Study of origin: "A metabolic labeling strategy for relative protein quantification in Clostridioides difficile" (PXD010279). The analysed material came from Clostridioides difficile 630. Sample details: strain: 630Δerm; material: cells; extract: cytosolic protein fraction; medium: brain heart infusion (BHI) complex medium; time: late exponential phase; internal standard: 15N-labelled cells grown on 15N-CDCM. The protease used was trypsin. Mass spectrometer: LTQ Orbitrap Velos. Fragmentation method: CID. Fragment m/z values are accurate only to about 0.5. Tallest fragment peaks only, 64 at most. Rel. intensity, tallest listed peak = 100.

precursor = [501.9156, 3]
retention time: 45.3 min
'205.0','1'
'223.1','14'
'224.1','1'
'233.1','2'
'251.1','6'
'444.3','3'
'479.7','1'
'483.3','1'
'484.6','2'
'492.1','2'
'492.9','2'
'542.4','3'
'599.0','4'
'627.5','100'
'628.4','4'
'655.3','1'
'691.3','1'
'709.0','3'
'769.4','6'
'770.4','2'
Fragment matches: y8²⁺ (484.6) | y9²⁺ +D (542.4) | y10²⁺ +I (599.0) | y11²⁺ +G (627.5) | y12²⁺ +Y (709.0) | b2 +SY (251.1) | a2 (223.1)
Rank 1: SYGIDSLNKDYTK - 99%
Molecular formula: C66H102N16O24
Theoretical neutral mass: 1502.7253 Da
Mass error: -0.2 ppm
Intensity explained: 82%
Backbone bonds with an ion: 5 of 12
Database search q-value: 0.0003
Organism: Clostridioides difficile
Order taken from the database: S6-K13